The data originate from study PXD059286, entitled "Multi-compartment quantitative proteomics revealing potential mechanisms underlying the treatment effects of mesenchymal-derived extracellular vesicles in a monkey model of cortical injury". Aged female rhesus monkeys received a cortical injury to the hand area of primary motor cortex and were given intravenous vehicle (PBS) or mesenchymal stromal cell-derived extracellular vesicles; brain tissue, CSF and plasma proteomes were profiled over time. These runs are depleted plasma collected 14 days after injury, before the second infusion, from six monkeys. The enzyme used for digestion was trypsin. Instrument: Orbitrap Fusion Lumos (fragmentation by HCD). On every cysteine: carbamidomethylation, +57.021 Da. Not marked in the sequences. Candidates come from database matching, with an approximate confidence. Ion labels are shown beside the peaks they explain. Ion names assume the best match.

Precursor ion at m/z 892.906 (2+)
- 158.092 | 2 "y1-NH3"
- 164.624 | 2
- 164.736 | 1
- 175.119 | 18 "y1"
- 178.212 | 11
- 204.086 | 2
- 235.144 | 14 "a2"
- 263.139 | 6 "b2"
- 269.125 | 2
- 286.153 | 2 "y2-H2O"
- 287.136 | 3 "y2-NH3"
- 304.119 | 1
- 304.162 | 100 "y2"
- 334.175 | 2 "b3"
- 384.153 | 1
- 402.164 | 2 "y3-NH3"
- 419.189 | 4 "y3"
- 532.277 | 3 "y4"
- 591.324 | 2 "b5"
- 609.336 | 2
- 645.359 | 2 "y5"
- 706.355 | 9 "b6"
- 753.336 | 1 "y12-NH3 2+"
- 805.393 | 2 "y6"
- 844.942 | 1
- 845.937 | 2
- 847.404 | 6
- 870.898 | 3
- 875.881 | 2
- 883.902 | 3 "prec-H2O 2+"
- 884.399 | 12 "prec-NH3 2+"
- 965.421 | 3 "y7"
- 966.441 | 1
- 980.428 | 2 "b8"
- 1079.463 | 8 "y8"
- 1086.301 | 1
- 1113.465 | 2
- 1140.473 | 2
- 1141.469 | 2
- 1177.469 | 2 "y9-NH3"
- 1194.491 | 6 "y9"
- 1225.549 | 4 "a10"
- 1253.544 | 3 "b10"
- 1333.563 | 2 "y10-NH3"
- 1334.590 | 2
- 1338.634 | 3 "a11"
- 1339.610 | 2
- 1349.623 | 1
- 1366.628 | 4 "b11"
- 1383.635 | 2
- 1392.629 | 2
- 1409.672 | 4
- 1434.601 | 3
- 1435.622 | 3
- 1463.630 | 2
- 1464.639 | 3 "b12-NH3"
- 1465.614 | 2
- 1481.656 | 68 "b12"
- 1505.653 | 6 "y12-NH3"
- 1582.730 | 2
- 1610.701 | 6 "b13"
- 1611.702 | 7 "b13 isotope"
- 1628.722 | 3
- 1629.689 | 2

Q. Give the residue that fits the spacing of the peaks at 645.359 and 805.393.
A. The observed gap, 160.034, agrees with the residue mass of cysteine (C) with carbamidomethylation, 160.031.

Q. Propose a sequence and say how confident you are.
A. YVATRDNCCILDER (very high)

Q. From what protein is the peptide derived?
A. Fibrinogen gamma chain (EGK_16177, F6UYY8), residues 27 to 40 (other genes whose proteins hold it: 1).